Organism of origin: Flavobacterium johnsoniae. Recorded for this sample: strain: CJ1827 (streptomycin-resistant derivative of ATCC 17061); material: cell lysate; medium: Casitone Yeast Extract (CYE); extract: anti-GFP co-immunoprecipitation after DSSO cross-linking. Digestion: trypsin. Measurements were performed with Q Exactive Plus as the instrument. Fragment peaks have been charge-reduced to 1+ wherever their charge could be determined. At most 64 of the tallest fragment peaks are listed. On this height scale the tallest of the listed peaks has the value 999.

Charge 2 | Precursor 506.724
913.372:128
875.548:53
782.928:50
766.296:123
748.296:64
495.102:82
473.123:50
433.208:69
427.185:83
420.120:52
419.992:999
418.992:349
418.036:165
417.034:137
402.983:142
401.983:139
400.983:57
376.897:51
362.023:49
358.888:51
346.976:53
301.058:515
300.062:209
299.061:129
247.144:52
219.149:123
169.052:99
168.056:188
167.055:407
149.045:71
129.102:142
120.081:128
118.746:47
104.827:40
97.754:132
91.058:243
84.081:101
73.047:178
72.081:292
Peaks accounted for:
m/z 766.296: y(6)
m/z 913.372: y(7)
m/z 247.144: b(2)
m/z 129.102: y(1)-H2O
m/z 748.296: y(6)-H2O
m/z 219.149: a(2)
m/z 72.081: imm. V
m/z 84.081: imm. K-NH3
m/z 120.081: imm. F
First choice: VFNSC[Carbamidomethyl]EEK
Certainty: 0.90
Elemental formula: C42H65N11O16S | Calculated mass: 1011.4331 Da | Intensity explained: 19% | Protein: Uncharacterized protein (SAMN05444388_10470, A0A1M5M806) | Taxon: Flavobacterium johnsoniae | Observed mass: 1011.433 Da | Residues the ladder does not order: N3-K8